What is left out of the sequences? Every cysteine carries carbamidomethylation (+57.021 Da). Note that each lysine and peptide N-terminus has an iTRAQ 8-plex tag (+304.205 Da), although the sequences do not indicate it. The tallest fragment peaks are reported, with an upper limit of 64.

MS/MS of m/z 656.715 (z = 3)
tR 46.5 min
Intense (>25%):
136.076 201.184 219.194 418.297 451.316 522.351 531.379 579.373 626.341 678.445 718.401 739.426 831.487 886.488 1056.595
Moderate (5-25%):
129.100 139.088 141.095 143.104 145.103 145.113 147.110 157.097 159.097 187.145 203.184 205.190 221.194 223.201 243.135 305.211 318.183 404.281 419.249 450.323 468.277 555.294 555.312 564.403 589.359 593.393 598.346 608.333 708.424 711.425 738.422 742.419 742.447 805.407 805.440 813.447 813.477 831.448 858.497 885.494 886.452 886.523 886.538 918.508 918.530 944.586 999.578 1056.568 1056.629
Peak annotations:
451.316 → y1 +K
522.351 → y2 +A
579.373 → y3 +G
742.447 → y4 +Y
813.477 → y5 +A
468.277 → b1 +Y
555.312 → b2 +S
626.341 → b3 +A
739.426 → b4 +L
886.488 → b5 +F
999.578 → b6 +L
1056.595 → b7 +G
742.419 → y12-NH3²⁺
608.333 → b3-H2O
598.346 → a3
858.497 → a5
157.097 → GV internal
136.076 → imm(Y)
305.211 → intact tag
Leading candidate: YSALFLGVAYGAK [99%]
PTMs: only the fixed ones
Formula: C80[13C]14H146N20[15N]2O23
Backbone bonds with an ion: 12 of 12
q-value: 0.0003
Protein match: ATP synthase F(0) complex subunit e, mitochondrial (A0ABI7VV31)
Residues: 200-212
Taxon: Felis catus

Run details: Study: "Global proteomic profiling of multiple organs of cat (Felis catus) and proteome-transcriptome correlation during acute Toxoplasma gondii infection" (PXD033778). Sample species: Felis catus. Recorded for this sample: time: 7 days post-infection. Proteolysis was carried out with trypsin. MS used: TripleTOF 5600.